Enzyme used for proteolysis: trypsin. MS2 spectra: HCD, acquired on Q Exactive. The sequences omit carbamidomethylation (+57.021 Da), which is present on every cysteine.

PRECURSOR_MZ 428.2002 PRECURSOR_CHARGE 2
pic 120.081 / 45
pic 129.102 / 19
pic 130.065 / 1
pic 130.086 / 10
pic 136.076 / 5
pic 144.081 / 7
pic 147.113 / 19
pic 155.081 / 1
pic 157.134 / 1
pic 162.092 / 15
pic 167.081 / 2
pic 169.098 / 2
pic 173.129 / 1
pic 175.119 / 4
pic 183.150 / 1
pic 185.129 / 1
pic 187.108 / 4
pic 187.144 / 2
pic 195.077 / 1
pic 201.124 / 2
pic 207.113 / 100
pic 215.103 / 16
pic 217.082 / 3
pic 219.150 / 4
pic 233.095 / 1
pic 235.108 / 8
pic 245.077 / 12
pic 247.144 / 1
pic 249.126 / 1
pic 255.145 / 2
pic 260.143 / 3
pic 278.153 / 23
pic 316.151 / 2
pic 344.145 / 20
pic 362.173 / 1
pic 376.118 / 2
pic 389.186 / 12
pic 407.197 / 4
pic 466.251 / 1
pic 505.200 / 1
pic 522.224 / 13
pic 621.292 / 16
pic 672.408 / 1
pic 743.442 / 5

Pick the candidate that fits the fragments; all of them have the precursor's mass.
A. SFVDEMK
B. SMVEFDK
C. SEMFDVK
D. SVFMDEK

A, peptide SFVDEMK. Series b and y, matched ions: 6 for A, 1 for B, 2 for C and 3 for D.

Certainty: 99%
Fragment matches:
207.113,a2
120.081,immonium F
278.153,y2
344.145,int. VDE
129.102,y1-H2O
147.113,y1
215.103,int. VD
621.292,y5
522.224,y4
245.077,int. DE
389.186,y3-H2O
130.086,y1-NH3
235.108,b2
407.197,y3
219.150,int. FV-CO
187.108,int. VD-CO
260.143,y2-H2O
217.082,int. DE-CO
376.118,int. DEM
362.173,int. FVD
505.200,y4-NH3
247.144,int. FV